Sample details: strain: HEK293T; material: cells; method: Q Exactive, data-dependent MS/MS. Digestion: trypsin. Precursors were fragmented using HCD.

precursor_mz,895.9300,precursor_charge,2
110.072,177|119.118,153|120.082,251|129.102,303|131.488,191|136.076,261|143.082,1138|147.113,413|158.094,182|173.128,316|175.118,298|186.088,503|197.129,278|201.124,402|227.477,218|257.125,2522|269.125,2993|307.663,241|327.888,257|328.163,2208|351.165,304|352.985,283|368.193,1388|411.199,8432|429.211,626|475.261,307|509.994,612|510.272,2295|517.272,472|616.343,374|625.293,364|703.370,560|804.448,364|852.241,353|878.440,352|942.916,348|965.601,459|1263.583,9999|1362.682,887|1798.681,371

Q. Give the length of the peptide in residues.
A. Number of residues: 17.

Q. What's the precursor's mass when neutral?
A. Mass (neutral) 1789.845 Da, computed as (m/z − 1.00728) × 2.

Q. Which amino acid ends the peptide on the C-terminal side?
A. Residue: lysine (K).

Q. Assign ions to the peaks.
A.
y1 +K 147.113
y5 517.272
y6 +V 616.343
y7 +S 703.370
y12 1263.583
b1 +[Carbamyl]-V 143.082
b2 +N 257.125
b3 +A 328.163
b4 +T 429.211
y1-18 129.102
y2-17 201.124
b4-18 411.199
b5-18 510.272
NA-28 internal 158.094
NA internal 186.088
VP internal 197.129

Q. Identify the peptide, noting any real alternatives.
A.
#1 [Carbamyl]-VNATVPSNMMSVNGQAK, probability 0.99

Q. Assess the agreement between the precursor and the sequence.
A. The m/z should be 895.9298 in theory, so the error is +0.2 ppm.

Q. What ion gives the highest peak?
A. The peak at m/z 1263.583 is the ion y12, which here means the last 12 residues (PSNMMSVNGQAK), charge 1+.